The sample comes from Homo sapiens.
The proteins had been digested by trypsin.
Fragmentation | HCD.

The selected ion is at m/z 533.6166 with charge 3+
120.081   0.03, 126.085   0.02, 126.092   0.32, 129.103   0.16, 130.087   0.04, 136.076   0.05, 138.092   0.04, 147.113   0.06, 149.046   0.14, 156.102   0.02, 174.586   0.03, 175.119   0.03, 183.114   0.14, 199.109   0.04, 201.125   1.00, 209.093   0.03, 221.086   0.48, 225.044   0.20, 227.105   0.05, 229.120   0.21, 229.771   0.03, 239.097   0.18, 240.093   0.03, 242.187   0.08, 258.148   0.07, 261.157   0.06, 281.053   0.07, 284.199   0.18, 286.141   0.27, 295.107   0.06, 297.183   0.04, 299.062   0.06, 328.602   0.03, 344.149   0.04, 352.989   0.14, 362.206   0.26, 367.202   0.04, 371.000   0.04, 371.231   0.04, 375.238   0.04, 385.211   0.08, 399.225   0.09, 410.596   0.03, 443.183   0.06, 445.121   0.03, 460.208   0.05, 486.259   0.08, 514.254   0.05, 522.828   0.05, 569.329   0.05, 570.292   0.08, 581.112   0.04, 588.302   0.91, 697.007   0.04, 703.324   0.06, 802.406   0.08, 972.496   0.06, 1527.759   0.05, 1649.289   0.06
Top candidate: DLDGLIK[Acetyl]VDPETNK (moderate, 80%) / [Acetyl]-DLDGLIKVDPETNK (very weak, 15%)
The peaks do not settle the modification site.
Protein: Sciellin (SCEL, O95171)
Assignments, assuming the first: 126.092 = imm K(ac)-NH3; 129.103 = y1-H2O+; 130.087 = y1-NH3+; 147.113 = y1+; 199.109 = internal PE-CO; 201.125 = a2+; 209.093 = internal PE-H2O; 227.105 = internal PE; 229.120 = b2+; 261.157 = y2+; 284.199 = internal IK[Acetyl]; 286.141 = y5-NH3++; 344.149 = b3+; 362.206 = y3+; 385.211 = internal K[Acetyl]VD; 399.225 = b7++; 443.183 = internal DPET; 486.259 = a5+; 514.254 = b5+; 570.292 = y5-H2O+; 588.302 = y5+; 703.324 = y6+; 802.406 = y7+; 972.496 = y8+